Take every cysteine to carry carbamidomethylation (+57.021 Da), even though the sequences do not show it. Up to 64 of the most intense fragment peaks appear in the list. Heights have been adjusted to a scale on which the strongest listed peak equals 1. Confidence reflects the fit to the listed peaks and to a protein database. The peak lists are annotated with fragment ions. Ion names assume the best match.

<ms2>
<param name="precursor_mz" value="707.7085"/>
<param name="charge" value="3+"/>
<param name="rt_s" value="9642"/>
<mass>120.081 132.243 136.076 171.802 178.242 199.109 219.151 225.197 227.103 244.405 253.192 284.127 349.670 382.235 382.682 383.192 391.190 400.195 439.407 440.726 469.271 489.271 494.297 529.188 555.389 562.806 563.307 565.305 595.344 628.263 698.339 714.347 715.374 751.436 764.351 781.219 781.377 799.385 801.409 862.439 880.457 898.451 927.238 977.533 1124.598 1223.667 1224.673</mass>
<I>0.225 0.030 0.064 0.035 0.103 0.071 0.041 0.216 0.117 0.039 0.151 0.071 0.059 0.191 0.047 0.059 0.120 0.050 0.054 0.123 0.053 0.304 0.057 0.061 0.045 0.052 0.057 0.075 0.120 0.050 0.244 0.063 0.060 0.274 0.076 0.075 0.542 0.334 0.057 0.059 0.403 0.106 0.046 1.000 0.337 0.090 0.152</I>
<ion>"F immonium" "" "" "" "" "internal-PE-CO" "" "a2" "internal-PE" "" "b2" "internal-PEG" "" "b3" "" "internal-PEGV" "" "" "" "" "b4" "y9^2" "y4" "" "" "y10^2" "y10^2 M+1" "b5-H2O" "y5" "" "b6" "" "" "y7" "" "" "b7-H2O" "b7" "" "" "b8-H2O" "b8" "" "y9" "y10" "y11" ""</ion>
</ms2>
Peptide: (+26)-LIESNDTVVFPEGVTFTVK
Assignment confidence: 0.90
PTMs: an acetaldehyde adduct on the N-terminus
Calculated monoisotopic mass: 2120.1041 Da
Precursor mass error: -0.2 ppm
Bond coverage: 11 of 18
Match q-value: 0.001
Source protein: Large ribosomal subunit protein uL6 (rpl-9, Q95Y90)
Location: 3-21
Species: Caenorhabditis elegans
Precursor neutral mass: 2120.104 Da

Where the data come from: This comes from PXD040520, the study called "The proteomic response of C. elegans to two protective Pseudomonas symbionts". The sample derives from Caenorhabditis elegans. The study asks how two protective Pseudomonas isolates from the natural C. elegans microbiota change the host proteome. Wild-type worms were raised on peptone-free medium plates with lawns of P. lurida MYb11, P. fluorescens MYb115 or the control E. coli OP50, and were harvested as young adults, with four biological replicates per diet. Experimental condition: material: whole body; genotype: wild type; treatment: Escherichia coli OP50 (control); time: 12 h post L4 (young adult); medium: peptone-free medium plates. The proteins had been digested by trypsin. Note that the data were acquired on Orbitrap Fusion Lumos with HCD fragmentation.